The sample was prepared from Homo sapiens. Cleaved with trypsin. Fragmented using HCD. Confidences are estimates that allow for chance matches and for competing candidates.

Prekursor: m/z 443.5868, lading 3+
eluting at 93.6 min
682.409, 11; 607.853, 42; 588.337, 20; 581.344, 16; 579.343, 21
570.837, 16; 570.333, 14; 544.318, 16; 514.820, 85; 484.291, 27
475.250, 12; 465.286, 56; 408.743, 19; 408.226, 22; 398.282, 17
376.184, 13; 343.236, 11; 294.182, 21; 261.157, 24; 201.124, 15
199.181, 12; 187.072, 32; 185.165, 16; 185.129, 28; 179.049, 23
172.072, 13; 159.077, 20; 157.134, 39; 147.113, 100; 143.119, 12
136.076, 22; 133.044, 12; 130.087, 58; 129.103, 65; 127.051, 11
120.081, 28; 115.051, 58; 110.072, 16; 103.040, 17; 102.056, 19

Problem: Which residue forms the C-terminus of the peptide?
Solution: Residue: lysine (K).

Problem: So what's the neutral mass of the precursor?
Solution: It comes to 1327.739 Da, via (m/z − 1.00728) × 3.

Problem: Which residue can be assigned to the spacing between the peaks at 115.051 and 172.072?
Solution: The two peaks differ by 57.021; this matches glycine (G), residue mass 57.021.

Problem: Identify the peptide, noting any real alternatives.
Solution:
1) GGGEVIVRMSPVK (prob. 0.99)

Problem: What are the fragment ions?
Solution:
147.11,y1
343.24,y3
408.74,y7(2+)
465.29,y8(2+)
514.82,y9(2+)
579.34,y10(2+)
607.85,y11(2+)
115.05,b2
172.07,b3
129.10,y1-H2O
130.09,y1-NH3
570.33,y10-H2O(2+)
159.08,internal GE-CO
187.07,internal GE
102.06,imm(E)
570.84,y10-H2O(2+) M+1

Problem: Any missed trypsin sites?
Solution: Missed after R8; count 1.

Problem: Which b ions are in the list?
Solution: b2 and b3.